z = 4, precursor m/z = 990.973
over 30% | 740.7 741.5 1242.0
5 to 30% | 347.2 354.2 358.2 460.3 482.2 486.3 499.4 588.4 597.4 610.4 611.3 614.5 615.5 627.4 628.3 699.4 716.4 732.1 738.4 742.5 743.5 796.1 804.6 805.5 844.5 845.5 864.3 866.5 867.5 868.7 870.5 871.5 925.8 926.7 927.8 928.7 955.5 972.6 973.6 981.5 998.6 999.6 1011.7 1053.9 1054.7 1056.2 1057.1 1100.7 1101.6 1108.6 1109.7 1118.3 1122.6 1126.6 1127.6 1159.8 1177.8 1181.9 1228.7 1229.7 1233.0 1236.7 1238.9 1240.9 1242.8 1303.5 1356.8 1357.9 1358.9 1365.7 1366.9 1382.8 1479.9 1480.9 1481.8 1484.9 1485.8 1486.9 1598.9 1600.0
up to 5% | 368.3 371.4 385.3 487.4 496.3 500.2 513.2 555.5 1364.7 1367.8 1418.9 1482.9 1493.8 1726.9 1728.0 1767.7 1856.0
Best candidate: FQALQQQQQQQQNQQQQN[+0.9840]QQPQQQQQQQQNPK - unlikely; else FQALQQQQ[+0.9840]QQQQNQQQQNQQPQQQQQQQQNPK - unlikely; else FQALQQQ[+0.9840]QQQQQNQQQQNQQPQQQQQQQQNPK - unlikely; else FQALQQQQQQQQNQQQQNQ[+0.9840]QPQQQQQQQQNPK - unlikely
Neutral mass: 3959.863 Da
Annotated peaks (best match):
| m/z | ion |
|---|---|
| 347.2 | b3 |
| 358.2 | y3 |
| 460.3 | b4 |
| 486.3 | y4 |
| 487.4 | y4 13C |
| 588.4 | b5 |
| 597.4 | y5-NH3 |
| 614.5 | y5 |
| 615.5 | y5 13C |
| 699.4 | b6-NH3 |
| 716.4 | b6 |
| 740.7 | y12++ |
| 742.5 | y6 |
| 743.5 | y6 13C |
| 804.6 | y13++ |
| 844.5 | b7 |
| 845.5 | b7 13C |
| 868.7 | y14++ |
| 870.5 | y7 |
| 871.5 | y7 13C |
| 955.5 | b8-NH3 |
| 972.6 | b8 |
| 973.6 | b8 13C |
| 998.6 | y8 |
| 999.6 | y8 13C |
| 1056.2 | b17++ |
| 1100.7 | b9 |
| 1108.6 | y9-H2O |
| 1118.3 | y18++ |
| 1126.6 | y9 |
| 1127.6 | y9 13C |
| 1177.8 | b19++ |
| 1228.7 | b10 |
| 1229.7 | b10 13C |
| 1236.7 | y10-H2O |
| 1242.0 | b20++ |
| 1356.8 | b11 |
| 1357.9 | b11 13C |
| 1364.7 | y11-H2O |
| 1365.7 | y11-NH3 |
| 1382.8 | y11 |
| 1479.9 | y12 |
| 1484.9 | b12 |
| 1485.8 | b12 13C |
| 1598.9 | b13 |
| 1600.0 | b13 13C |
| 1726.9 | b14 |
| 1728.0 | b14 13C |

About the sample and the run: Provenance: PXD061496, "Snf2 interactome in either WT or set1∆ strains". Species of origin: Saccharomyces cerevisiae. Protease: trypsin. What were the spectra measured on? Orbitrap Fusion. The fragment scans are low resolution (about ±0.5 m/z).